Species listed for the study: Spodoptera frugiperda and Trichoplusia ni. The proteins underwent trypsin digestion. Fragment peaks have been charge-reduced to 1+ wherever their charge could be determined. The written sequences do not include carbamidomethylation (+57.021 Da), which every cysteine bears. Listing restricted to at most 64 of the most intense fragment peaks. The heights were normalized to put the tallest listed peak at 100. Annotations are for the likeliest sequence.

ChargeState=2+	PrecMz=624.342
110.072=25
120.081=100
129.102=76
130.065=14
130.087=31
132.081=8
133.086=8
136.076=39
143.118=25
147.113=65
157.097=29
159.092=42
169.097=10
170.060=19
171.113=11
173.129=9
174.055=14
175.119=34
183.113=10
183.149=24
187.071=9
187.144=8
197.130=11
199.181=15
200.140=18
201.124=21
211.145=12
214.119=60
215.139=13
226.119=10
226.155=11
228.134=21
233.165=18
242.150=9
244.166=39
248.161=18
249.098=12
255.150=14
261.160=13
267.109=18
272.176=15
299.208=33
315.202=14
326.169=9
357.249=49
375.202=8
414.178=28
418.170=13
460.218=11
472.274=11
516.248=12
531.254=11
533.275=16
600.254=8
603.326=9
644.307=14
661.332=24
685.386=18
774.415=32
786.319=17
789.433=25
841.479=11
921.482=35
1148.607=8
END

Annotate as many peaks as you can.
120.081 → immonium F
129.102 → a2
130.087 → y1-NH3
143.118 → internal GL-CO
147.113 → y1
157.097 → b2
159.092 → immonium W
169.097 → internal AP
171.113 → internal GL
214.119 → b3
226.155 → y2-H2O
228.134 → internal GGL
233.165 → internal LF-CO
242.150 → internal LQ
244.166 → y2
261.160 → internal LF
315.202 → y3
375.202 → internal GGLF
418.170 → internal QW[Dioxidation]A
460.218 → internal LQW[Dioxidation]
516.248 → y4-NH3
531.254 → internal LQW[Dioxidation]A
533.275 → y4
644.307 → y5-NH3
661.332 → y5
774.415 → y6
921.482 → y7
1148.607 → y10

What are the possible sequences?
VGGLFLQW[Dioxidation]APK (confidence 90%)